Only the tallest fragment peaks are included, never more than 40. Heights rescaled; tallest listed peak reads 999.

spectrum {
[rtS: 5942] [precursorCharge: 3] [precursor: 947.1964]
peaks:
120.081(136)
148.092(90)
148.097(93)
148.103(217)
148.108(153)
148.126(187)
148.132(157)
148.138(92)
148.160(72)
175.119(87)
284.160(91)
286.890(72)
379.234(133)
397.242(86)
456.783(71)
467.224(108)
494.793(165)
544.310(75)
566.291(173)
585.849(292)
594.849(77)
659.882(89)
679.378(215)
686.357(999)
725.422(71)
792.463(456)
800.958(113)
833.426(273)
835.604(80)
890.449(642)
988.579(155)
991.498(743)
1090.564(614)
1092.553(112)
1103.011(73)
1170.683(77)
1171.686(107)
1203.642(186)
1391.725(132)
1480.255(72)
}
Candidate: ISHEVLLPVLSFLTSLVTGFPSGAQAR, 0.99
Chemical formula: C131H211N33O37 | Intensity explained: 74% | Bonds covered: 14 of 26 | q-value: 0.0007 | Protein: WD repeat-containing protein 81 (WDR81, Q562E7) | Location: 1368-1394 | Taxon: Homo sapiens
Annotated peaks: 120.08 is immonium F, 175.12 is y1, 397.24 is int(PVLS), 467.22 is b4, 494.79 is b9(2+), 544.31 is int(PVLSF), 566.29 is b5, 585.85 is b11-H2O(2+), 594.85 is b11(2+), 679.38 is b6, 686.36 is y7, 792.46 is b7, 833.43 is y8, 890.45 is y9, 988.58 is b9, 991.50 is y10, 1090.56 is y11, 1170.68 is b11-H2O, 1171.69 is b11-H2O+i, 1203.64 is y12, 1391.73 is y14

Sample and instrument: Sampled organism(s): Homo sapiens. Sample conditions: run type: fraction series; material: purified dynactin complex from brain; treatment: BS3 crosslinking; dose: 1.5 mM BS3; time: 2 hours crosslinking at 4 °C; extract: peptide size exclusion crosslink enrichment; fraction: SEC fraction 9. The digestion used trypsin. MS instrument: Orbitrap Fusion Lumos.